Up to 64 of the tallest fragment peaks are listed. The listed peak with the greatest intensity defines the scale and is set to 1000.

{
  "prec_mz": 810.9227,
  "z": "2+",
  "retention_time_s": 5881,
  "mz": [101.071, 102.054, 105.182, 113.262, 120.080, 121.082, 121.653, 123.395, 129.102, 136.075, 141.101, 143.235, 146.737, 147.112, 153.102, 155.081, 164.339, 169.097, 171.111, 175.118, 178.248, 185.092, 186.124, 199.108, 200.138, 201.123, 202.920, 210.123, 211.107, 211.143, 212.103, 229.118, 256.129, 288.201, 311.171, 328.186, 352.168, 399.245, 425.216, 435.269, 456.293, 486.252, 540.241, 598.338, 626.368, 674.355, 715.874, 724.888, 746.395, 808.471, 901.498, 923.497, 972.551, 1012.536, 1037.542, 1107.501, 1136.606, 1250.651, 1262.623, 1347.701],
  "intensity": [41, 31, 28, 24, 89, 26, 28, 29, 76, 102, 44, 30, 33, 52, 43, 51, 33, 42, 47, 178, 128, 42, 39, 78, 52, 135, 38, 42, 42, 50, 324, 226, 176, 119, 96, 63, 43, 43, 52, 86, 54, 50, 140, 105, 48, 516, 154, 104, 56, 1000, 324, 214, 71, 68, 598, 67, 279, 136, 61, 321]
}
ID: ATTPNVNDPIYFLR (near certain)
Chemical formula: C74H113N19O22
Bond coverage: 10 of 13
Precursor neutral mass: 1619.831 Da
Explained peaks: 120.080 (imm(F)) | 136.075 (imm(Y)) | 155.081 (b2-H2O) | 171.111 (int(TP-CO)) | 175.118 (y1) | 199.108 (int(TP)) | 211.143 (int(PI)) | 212.103 (int(PN)) | 256.129 (b3-H2O) | 288.201 (y2) | 311.171 (int(PNV)) | 425.216 (int(PNVN)) | 435.269 (y3) | 540.241 (int(PNVND)) | 598.338 (y4) | 674.355 (y11^2) | 715.874 (y12-H2O^2) | 808.471 (y6) | 923.497 (y7) | 1037.542 (y8) | 1136.606 (y9) | 1250.651 (y10) | 1347.701 (y11)

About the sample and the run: Experimental condition: organism: Saccharomyces cerevisiae. The digestion used trypsin. The technique used to fragment the peptides was HCD.